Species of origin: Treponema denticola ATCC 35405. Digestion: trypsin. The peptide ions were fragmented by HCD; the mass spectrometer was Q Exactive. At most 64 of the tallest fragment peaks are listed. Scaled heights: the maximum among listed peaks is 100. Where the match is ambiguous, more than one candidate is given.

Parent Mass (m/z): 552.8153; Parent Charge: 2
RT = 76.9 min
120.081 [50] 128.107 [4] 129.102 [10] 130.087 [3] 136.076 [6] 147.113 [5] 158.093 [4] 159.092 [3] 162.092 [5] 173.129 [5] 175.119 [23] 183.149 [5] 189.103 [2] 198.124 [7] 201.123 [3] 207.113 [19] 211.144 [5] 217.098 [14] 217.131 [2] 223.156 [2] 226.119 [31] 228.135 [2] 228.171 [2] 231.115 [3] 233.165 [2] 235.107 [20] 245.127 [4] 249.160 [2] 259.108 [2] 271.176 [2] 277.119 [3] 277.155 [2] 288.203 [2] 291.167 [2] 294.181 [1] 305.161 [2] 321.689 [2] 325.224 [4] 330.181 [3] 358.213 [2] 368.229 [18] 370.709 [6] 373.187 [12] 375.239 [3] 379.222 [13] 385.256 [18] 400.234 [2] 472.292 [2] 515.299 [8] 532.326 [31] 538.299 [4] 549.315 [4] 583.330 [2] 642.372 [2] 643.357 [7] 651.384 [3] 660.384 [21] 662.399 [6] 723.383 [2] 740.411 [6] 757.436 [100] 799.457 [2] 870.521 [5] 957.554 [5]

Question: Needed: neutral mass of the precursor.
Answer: Multiplying (m/z − 1.00728) by 2 gives a neutral mass of 1103.616 Da.

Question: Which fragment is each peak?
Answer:
- 175.119: y(1)+ +R
- 288.203: y(2)+ +L
- 385.256: y(3)+ +P
- 532.326: y(4)+ +F
- 660.384: y(5)+ +Q
- 757.436: y(6)+ +P
- 379.222: y(6)++
- 870.521: y(7)+ +I
- 957.554: y(8)+ +S
- 235.107: b(2)+ +FS
- 158.093: y(1)-NH3+
- 271.176: y(2)-NH3+
- 368.229: y(3)-NH3+
- 515.299: y(4)-NH3+
- 643.357: y(5)-NH3+
- 740.411: y(6)-NH3+
- 370.709: y(6)-NH3++
- 217.098: b(2)-H2O+
- 330.181: b(3)-H2O+
- 207.113: a(2)+
- 173.129: SI-CO internal
- 183.149: IP-CO internal
- 198.124: PQ-CO internal
- 201.123: SI internal
- 211.144: IP internal
- 226.119: PQ internal
- 245.127: FP internal
- 358.213: FPL internal
- 373.187: PQF internal
- 120.081: immonium F

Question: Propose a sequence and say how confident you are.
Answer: FSIPQFPLR
Match probability: 0.99
Close rivals: none found

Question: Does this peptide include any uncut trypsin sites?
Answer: Count: 0.

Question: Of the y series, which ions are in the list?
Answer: y1, y2, y3, y4, y5, y6, y7 and y8.

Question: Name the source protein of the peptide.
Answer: Outer membrane protein assembly factor BamA (TDE_2601, Q73JH4), residues 775 to 783.

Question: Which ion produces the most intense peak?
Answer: Ion: y(6)+. m/z: 757.436. Corresponds to the last 6 residues (PQFPLR), charge 1+.